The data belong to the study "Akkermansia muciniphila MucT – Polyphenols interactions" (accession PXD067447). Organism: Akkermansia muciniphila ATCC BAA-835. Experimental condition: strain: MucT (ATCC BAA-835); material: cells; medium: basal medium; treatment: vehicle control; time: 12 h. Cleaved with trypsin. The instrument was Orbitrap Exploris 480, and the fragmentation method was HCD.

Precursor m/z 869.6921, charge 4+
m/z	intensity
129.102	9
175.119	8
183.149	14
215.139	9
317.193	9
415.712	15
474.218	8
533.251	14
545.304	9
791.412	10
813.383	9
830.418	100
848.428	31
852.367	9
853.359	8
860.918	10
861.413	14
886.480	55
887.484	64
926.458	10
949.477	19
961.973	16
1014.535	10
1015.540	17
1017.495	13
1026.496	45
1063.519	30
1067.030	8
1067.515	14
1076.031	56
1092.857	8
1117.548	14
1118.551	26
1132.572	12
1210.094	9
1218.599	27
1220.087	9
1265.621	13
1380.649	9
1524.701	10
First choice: ETSLSPEHLIYPVFVHEGTGNQPIPSLPGCTR
Est. probability: 60%
Also possible: anything else (40%)
Neutral mass: 3474.739 Da
Annotation:
175.119,y1
415.712,y8++
533.251,y5
830.418,y8
1218.599,b22++
1265.621,y12-NH3
Likely co-fragmented peptide: LTGSDFCQPMLDIAAR, 2+, precursor 869.42. Ions: b2 215.139, y3 317.193, b5 474.218, y5 545.304, y8 886.480, y9 1014.535, y10 1117.548